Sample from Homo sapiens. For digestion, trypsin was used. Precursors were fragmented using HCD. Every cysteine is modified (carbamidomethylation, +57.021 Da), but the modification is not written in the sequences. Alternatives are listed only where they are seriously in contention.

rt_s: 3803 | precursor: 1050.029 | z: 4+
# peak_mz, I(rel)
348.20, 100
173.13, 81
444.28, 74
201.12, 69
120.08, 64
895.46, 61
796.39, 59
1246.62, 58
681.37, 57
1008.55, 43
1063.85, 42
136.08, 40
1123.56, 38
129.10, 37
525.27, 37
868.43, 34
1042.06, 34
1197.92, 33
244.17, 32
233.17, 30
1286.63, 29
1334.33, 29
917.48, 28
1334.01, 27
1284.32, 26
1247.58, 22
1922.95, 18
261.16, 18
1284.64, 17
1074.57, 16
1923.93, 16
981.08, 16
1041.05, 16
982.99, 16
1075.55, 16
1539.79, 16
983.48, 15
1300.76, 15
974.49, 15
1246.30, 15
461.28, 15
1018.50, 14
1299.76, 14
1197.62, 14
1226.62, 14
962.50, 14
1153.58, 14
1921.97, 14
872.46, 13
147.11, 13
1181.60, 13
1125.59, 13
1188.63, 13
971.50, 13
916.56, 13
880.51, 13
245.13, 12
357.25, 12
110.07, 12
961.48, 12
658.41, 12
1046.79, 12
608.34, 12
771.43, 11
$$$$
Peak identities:
| m/z | ion |
|---|---|
| 110.07 | imm H |
| 120.08 | imm F |
| 129.10 | y1-H2O |
| 136.08 | imm Y |
| 147.11 | y1 |
| 173.13 | a2 |
| 201.12 | b2 |
| 233.17 | int(IF-CO) |
| 245.13 | int(PF) |
| 261.16 | int(IF) |
| 348.20 | b3 |
| 461.28 | b4 |
| 525.27 | y4 |
| 608.34 | b5 |
| 681.37 | y6 |
| 796.39 | y7 |
| 868.43 | b15 2+ |
| 895.46 | y8 |
| 961.48 | y16 2+ |
| 983.48 | b8 |
| 1008.55 | y9 |
| 1063.85 | b27 3+ |
| 1123.56 | y10 |
| 1246.30 | y32 3+ |
| 1286.63 | y11 |
| 1921.97 | y16 |
Putative IDs: {"SIFIFDEMDKMHAGLIDAIKPFLDYYDLVDGVSYQK": "90%"}
Modifications: none
Share of listed intensity explained: 56%
Protein: Torsin-1A (TOR1A, O14656)
Organism: Homo sapiens
Measured neutral mass: 4196.087 Da
Order not shown by the fragments: S1-I2, D6-M8, D9-L15, I16-K20, P21-Y25, G31-V32, S33-Q35